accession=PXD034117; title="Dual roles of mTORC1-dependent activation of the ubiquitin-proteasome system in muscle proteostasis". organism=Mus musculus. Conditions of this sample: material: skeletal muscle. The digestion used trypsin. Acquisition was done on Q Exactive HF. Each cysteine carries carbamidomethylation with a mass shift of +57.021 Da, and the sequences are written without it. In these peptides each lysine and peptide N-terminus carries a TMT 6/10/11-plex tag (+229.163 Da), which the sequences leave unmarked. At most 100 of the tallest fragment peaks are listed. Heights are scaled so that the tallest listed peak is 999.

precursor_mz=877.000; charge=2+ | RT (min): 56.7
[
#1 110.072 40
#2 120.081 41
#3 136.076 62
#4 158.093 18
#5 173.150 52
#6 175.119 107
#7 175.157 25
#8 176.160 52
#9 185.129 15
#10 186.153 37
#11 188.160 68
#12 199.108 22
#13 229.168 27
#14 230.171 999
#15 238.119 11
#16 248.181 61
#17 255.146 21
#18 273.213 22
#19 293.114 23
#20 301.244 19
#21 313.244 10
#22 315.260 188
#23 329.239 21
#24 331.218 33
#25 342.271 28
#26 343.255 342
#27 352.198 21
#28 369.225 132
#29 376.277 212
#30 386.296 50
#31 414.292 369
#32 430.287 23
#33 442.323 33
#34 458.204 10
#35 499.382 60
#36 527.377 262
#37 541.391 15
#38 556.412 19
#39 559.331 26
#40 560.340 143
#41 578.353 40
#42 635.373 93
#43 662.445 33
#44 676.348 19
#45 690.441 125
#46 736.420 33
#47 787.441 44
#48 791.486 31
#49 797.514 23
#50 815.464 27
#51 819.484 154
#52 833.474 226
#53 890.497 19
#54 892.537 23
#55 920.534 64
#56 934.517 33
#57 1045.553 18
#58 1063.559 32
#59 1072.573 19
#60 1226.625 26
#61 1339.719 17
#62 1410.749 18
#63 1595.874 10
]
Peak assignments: 136.08 [immonium Y] | 185.13 [internal-AL] | 199.11 [internal-TP] | 230.17 [tag ion] | 293.11 [internal-YE] | 315.26 [a(1)] | 343.26 [b(1)] | 376.28 [y(1)] | 386.30 [a(2)] | 414.29 [b(2)] | 458.20 [internal-PTGW[+15.9949]] | 499.38 [a(3)] | 527.38 [b(3)] | 560.34 [y(2)-18] | 578.35 [y(2)] | 635.37 [y(3)] | 662.45 [a(4)] | 690.44 [b(4)] | 736.42 [y(4)] | 791.49 [a(5)] | 815.46 [y(5)-18] | 819.48 [b(5)] | 833.47 [y(5)] | 892.54 [a(6)] | 920.53 [b(6)] | 934.52 [y(6)] | 1045.55 [y(7)-18] | 1063.56 [y(7)] | 1226.63 [y(8)] | 1339.72 [y(9)] | 1410.75 [y(10)]
Candidate: IALYETPTGW[+15.9949]K [0.90]
Modifications: oxidation on W10
Elemental formula: C77[13C]8H131N15[15N]2O22
Theoretical neutral mass: 1751.9864 Da
Matched intensity: 77%
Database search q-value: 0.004
Protein: Phosphoglucomutase-1 (Pgm1, Q9D0F9)
Position in protein: 350-360
Species: Mus musculus
Observed mass: 1751.985 Da
Order taken from the database: none